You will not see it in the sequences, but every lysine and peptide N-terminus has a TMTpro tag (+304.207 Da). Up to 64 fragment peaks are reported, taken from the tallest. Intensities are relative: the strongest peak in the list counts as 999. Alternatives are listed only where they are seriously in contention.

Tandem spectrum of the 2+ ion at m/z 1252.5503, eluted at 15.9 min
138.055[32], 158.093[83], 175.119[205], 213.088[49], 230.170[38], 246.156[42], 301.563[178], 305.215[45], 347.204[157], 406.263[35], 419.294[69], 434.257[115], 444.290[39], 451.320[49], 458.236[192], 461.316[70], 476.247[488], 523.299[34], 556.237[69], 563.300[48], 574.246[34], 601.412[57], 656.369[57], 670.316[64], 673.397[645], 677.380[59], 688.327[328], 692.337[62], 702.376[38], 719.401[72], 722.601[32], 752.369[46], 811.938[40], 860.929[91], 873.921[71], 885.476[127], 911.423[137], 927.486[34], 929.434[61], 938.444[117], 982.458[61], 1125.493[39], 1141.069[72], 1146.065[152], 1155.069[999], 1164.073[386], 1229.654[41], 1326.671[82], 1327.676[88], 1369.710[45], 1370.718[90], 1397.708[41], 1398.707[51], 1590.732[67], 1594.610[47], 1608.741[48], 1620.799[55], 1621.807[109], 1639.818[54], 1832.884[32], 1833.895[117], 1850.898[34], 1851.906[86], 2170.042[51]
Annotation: 175.119 = y1+; 246.156 = y2+; 347.204 = y3+; 476.247 = y4+; 688.327 = y6+; 434.257 = b1+; 563.300 = b2+; 719.401 = b3+; 158.093 = y1-NH3+; 458.236 = y4-H2O+; 574.246 = y5-NH3+; 670.316 = y6-H2O+; 911.423 = y9-H3PO4+; 982.458 = y10-H3PO4+; 702.376 = b3-NH3+; 927.486 = b6-NH3+; 1326.671 = b12-H3PO4+; 1397.708 = b13-H3PO4+; 406.263 = a1+; 305.215 = cleaved tag; 1327.676 = b12-H3PO4+ M+1; 1398.707 = b13-H3PO4+ M+1
Suggested sequence: EERPGAAGGGAS[Phospho]APGS[Phospho]PDETAR, probability 0.90
Monoisotopic mass: 2503.0702 Da | Precursor error: +6.3 ppm | Bonds covered: 8 of 21 | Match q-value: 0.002 | Protein: Protocadherin-8 (Pcdh8, Q7TSK3) | Residues: 787-808 | Taxon: Mus musculus

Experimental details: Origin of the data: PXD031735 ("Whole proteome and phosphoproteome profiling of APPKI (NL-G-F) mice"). The sample under study is from Mus musculus. Sample conditions: material: brain. Digestion protease: trypsin. Fragmentation by HCD; spectra measured on Q Exactive HF.